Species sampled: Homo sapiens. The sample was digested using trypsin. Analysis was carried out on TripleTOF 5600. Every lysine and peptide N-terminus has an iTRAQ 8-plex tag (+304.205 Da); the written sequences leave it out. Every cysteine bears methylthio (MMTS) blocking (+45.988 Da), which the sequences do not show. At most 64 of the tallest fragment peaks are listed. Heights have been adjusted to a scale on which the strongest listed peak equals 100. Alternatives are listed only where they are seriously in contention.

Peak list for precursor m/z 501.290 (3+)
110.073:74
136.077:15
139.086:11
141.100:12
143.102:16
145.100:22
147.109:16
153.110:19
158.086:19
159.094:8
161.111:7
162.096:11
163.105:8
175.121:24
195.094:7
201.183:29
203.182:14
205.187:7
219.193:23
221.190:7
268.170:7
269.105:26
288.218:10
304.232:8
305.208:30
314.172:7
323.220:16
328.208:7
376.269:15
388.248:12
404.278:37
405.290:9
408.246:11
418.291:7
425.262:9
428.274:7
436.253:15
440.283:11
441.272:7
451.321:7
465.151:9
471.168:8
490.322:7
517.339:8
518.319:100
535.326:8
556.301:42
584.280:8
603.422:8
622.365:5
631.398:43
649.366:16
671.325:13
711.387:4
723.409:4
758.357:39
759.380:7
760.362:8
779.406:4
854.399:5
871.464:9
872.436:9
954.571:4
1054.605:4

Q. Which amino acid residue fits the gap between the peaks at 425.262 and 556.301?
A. Between the peaks lies a gap of 131.039, matching methionine (M), for which the residue mass is 131.040.

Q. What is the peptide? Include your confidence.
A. VNILSDMHLR
Estimated confidence: high
Lower-ranked matches: -

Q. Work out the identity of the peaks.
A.
  518.319 b2
  110.073 imm(H)
  631.398 b3
  556.301 y4
  758.357 y6
  404.278 b1
  305.208 intact tag
  269.105 internal MH
  175.121 y1
  671.325 y5
  425.262 y3
  603.422 a3
  490.322 a2
  854.399 y7-17

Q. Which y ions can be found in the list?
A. y1, y3, y4, y5 and y6.